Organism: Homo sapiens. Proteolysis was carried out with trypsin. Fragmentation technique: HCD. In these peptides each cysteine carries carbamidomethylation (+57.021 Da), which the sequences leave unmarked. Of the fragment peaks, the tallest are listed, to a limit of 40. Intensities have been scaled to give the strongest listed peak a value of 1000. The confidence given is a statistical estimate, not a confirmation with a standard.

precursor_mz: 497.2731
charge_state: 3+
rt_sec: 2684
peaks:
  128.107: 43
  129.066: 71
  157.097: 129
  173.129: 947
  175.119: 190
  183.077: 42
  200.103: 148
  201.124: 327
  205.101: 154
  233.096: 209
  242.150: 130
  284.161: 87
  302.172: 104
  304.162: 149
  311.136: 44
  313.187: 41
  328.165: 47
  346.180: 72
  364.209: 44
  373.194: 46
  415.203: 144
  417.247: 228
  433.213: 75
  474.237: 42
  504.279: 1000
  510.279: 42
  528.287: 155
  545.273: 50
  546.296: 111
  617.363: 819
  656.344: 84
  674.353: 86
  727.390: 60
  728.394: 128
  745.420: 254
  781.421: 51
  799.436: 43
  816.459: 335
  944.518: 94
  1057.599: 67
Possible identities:
1. TVTMLQAQLSLER (confidence 0.99)
Mods: none
Precursor error: +0.3 ppm
Share of listed intensity explained: 91%
Protein: Cerebellar degeneration-related protein 2 (CDR2, Q01850)
Protein's organism: Homo sapiens
Stretches of unproven order: T1-V2
Matched peaks:
175.119	y1
304.162	y2
417.247	y3
504.279	y4
617.363	y5
745.420	y6
816.459	y7
944.518	y8
1057.599	y9
201.124	b2
302.172	b3
433.213	b4
546.296	b5
674.353	b6
728.394	y6-NH3
364.209	y6-H2O²⁺
799.436	y7-NH3
284.161	b3-H2O
415.203	b4-H2O
528.287	b5-H2O
656.344	b6-H2O
173.129	a2
200.103	int(QA)
205.101	int(TM-CO)
233.096	int(TM)
242.150	int(LQ)
313.187	int(LQA)
346.180	int(TML)
474.237	int(TMLQ)